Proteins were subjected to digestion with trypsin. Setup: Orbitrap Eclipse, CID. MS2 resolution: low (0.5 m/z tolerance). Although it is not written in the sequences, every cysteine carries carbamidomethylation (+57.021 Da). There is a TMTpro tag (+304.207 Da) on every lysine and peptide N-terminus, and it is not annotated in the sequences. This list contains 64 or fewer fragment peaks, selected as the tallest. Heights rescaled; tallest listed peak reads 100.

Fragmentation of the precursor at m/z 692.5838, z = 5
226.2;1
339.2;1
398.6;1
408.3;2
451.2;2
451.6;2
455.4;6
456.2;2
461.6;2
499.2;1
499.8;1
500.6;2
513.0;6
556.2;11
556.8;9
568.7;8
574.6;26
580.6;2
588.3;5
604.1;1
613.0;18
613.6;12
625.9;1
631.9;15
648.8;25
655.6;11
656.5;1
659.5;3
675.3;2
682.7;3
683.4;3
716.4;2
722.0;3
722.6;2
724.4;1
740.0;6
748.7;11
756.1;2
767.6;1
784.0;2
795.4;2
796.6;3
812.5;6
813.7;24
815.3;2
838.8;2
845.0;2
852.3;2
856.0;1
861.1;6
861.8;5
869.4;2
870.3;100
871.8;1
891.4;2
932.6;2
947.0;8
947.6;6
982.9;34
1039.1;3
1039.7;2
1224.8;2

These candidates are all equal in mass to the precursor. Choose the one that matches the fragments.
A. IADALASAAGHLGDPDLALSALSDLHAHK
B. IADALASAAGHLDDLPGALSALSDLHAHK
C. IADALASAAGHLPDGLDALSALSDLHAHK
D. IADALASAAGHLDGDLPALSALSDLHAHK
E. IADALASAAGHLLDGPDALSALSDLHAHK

IADALASAAGHLDDLPGALSALSDLHAHK, option B. Matched b and y ions by option: 23 for A, 29 for B, 24 for C, 24 for D and 24 for E.

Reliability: 99%
Fragment ions:
455.4  y5 2+
513.0  y6 2+
556.2  y7 2+
574.6  y14 3+
588.3  y2
613.0  y8 2+
648.8  y9 2+
659.5  y3
675.3  b4
748.7  y11 2+
796.6  y4
812.5  y13 2+
813.7  b14 2+
852.3  y14-H2O 2+
870.3  b15 2+
982.9  b18 2+
1039.1  b19 2+